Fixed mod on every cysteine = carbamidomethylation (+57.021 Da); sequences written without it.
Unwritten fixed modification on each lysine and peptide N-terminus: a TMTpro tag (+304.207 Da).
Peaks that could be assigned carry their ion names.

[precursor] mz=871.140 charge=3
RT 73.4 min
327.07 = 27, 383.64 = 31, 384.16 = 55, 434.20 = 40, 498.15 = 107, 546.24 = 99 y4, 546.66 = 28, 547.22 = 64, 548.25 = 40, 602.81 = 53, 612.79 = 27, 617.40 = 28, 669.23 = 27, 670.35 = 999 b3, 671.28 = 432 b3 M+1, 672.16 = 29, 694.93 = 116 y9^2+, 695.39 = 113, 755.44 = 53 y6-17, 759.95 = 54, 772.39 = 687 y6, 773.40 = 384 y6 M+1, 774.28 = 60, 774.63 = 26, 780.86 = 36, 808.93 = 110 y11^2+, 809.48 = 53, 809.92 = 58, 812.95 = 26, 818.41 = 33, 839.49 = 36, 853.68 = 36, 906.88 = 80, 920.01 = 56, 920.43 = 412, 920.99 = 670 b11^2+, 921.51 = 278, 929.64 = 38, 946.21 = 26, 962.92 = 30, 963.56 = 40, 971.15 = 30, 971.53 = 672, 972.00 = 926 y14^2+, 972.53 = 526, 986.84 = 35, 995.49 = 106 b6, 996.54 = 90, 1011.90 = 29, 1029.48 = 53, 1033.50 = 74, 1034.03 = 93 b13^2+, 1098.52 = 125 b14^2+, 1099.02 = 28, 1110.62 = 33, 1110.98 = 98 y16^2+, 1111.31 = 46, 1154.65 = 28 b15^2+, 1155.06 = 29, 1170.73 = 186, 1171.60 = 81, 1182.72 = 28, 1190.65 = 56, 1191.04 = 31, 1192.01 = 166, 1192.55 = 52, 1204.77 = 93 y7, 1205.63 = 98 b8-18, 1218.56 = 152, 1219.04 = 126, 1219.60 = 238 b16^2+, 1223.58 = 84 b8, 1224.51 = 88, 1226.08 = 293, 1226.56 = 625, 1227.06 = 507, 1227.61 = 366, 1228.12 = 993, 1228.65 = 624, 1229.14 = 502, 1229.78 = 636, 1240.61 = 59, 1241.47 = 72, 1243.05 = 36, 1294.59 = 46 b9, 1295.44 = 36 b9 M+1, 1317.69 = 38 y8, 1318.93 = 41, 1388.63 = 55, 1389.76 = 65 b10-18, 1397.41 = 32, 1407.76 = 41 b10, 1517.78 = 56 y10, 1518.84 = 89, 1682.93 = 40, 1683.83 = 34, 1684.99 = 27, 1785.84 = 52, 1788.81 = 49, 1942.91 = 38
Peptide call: SYDPVEVEALKPEEIER - high, 99%
Share of listed intensity explained: 37%; Bond coverage: 12 of 16; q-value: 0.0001; Species: Streptomyces formicae

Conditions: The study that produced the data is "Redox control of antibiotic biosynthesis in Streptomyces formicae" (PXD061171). Sample from Streptomyces formicae. Sample details: material: whole-cell biomass; medium: SFM agar; time: 5 days growth. Proteolytic enzyme: trypsin. Instrument: Orbitrap Eclipse, CID. MS2 resolution: low (0.5 m/z tolerance).